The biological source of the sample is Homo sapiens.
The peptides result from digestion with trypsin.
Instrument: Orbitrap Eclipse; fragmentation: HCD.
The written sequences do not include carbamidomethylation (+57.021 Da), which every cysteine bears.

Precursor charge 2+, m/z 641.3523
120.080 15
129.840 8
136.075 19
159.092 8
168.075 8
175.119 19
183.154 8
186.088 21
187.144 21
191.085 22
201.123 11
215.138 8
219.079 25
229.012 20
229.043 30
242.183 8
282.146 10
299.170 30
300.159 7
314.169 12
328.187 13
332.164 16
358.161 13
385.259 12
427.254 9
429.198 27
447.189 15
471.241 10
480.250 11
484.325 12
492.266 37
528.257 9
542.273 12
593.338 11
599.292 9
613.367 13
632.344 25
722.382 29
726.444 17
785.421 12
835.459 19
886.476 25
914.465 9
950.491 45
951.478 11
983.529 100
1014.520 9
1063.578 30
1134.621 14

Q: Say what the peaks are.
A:
m/z 175.119: y1 +R
m/z 385.259: y3 +PL
m/z 484.325: y4 +V
m/z 613.367: y5 +E
m/z 726.444: y6 +L
m/z 886.476: y7 +C
m/z 983.529: y8 +P
m/z 492.266: y8++
m/z 186.088: b2 +QG
m/z 299.170: b3 +L
m/z 168.075: b2-H2O
m/z 282.146: b3-NH3
m/z 632.344: prec-H2O++

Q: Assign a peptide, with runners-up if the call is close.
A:
#1 QGLPCLEVPLR, confident, 99%
Likely interfering peptide: M[Oxidation]ALDIEIAAYR/2 at m/z 641.33, with b2 219.079, b3 332.164, b4 447.189, y5 593.338, y6 722.382, y7 835.459, y8 950.491, y9 1063.578